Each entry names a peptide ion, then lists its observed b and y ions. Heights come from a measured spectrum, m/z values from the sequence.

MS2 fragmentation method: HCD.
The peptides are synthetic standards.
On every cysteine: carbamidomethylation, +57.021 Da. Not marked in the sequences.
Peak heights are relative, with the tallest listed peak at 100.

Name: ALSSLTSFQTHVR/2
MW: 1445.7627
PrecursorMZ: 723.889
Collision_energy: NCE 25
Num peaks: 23
175.1190 9 y1
185.1284 20 b2
272.1605 9 b3
274.1874 4 y2
359.1925 13 b4
411.2463 11 y3
472.2766 7 b5
488.2540 7 y8 2+
512.2939 14 y4
544.7960 7 y9 2+
573.3243 7 b6
588.3120 22 y10 2+
631.8280 82 y11 2+
640.3525 18 y5
688.3701 7 y12 2+
787.4210 22 y6
874.4530 54 y7
975.5007 100 y8
1088.5847 21 y9
1173.5898 4 b11
1175.6167 15 y10
1262.6488 31 y11
1272.6583 9 b12

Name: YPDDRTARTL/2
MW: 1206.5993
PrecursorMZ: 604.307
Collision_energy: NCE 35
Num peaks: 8
233.1496 8 y2
359.2219 47 y6 2+
416.7354 100 y7 2+
474.2489 15 y8 2+
488.2358 17 b8 2+
522.7753 16 y9 2+
538.7596 10 b9 2+
561.3355 12 y5

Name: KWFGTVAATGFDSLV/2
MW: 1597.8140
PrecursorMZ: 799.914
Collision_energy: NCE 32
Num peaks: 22
118.0863 12 y1
231.1703 90 y2
315.1815 22 b2
318.2024 5 y3
395.7159 12 b7 2+
431.2345 11 b8 2+
462.2500 28 b3
481.7584 11 b9 2+
510.2691 7 b10 2+
519.2714 8 b4
583.8033 11 b11 2+
620.3191 33 b5
641.3168 9 b12 2+
684.8328 18 b13 2+
719.3875 73 b6
790.4246 76 b7
861.4617 100 b8
962.5094 72 b9
1019.5309 98 b10
1166.5994 28 b11
1281.6262 37 b12
1368.6583 51 b13